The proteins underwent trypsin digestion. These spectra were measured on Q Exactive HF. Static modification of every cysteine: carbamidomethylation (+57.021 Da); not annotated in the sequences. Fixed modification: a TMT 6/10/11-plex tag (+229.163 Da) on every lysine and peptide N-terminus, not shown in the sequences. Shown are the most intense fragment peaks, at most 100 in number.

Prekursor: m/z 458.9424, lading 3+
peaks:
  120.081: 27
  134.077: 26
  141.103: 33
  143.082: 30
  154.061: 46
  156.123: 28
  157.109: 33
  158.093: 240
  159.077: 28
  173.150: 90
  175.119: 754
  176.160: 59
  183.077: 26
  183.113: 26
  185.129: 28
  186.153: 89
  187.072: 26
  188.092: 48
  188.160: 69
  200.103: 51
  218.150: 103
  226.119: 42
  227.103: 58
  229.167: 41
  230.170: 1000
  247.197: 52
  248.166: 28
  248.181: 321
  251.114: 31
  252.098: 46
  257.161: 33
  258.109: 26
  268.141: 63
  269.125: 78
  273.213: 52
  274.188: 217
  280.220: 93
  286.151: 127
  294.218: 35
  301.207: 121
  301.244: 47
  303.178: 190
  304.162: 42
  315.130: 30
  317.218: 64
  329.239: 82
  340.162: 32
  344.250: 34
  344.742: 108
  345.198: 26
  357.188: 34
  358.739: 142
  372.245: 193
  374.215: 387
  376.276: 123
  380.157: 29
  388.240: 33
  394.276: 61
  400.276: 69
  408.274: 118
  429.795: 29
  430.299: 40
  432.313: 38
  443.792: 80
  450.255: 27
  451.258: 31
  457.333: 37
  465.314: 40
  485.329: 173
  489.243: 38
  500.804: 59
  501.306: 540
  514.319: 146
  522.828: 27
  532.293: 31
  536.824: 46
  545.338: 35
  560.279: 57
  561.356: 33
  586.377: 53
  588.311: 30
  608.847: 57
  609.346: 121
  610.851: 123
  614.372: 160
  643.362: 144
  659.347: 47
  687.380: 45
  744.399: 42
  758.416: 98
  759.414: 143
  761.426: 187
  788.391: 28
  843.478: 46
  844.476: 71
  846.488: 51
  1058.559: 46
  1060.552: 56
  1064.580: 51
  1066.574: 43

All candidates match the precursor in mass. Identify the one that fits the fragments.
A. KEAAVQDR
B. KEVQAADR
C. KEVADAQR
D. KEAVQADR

KEVADAQR, choice C. Looking at matched b and y ions, we get 6 for A, 7 for B, 13 for C and 8 for D.

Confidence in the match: secure
Ions assigned:
| m/z | ion |
|---|---|
| 157.109 | y1-H2O |
| 158.093 | y1-NH3 |
| 175.119 | y1 |
| 230.170 | cleaved tag |
| 258.109 | int. ADA |
| 286.151 | y2-NH3 |
| 294.218 | b1++ |
| 303.178 | y2 |
| 315.130 | int. DAQ |
| 357.188 | y3-NH3 |
| 358.739 | b2++ |
| 374.215 | y3 |
| 408.274 | b3++ |
| 443.792 | b4++ |
| 489.243 | y4 |
| 501.306 | b5++ |
| 536.824 | b6++ |
| 560.279 | y5 |
| 659.347 | y6 |
| 788.391 | y7 |